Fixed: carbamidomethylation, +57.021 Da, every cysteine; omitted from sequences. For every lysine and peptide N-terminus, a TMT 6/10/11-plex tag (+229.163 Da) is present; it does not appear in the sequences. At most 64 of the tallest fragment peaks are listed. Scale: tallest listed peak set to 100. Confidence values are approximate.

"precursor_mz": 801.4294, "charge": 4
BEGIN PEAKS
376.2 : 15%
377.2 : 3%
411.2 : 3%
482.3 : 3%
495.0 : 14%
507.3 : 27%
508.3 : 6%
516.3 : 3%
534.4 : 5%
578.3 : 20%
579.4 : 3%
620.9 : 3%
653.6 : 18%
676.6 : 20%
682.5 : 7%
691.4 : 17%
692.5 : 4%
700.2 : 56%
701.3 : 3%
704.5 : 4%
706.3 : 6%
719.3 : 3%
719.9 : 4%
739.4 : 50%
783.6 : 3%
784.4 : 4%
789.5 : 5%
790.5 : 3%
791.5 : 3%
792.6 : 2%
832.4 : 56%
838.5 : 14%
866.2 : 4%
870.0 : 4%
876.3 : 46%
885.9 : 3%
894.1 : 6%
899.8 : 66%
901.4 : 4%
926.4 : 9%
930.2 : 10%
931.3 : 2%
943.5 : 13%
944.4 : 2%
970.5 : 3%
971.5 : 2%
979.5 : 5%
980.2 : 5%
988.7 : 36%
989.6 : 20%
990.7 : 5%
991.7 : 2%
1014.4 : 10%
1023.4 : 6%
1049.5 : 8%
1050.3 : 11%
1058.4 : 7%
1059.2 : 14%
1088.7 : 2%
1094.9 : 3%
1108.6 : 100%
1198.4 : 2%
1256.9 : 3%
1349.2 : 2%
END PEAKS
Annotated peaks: 988.7 [y7], 507.3 [y2], 578.3 [y3], 989.6 [y7 isotope], 691.4 [y4], 376.2 [y1], 495.0 [y7^2+], 930.2 [b14^2+], 1014.4 [b16-H2O^2+ or b16-NH3^2+], 1058.4 [b17^2+], 508.3 [y2 isotope], 979.5 [b15^2+], 692.5 [y4 isotope], 579.4 [y3 isotope], 377.2 [y1 isotope]
What it could be:
1. VDIDDHTDLAIEYEVSAVPTVLAMK	0.99
Modified residues: only the fixed ones
Elemental formula: C137[13C]8H234N30[15N]2O46S
Monoisotopic mass: 3201.6885 Da
Mass error: +0.0 ppm
Share of listed intensity explained: 25%
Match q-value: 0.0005
Source protein: Thioredoxin, mitochondrial (TXN2, Q99757)
Residues: 116-140
Residues the ladder does not order: V1-E14, S16-A17, P19-V21

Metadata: Sample organism: Homo sapiens. Protein digestion was performed with trypsin. Recorded with CID fragmentation (instrument: Orbitrap Fusion). Low-resolution MS/MS; allow 0.5 m/z on fragment masses.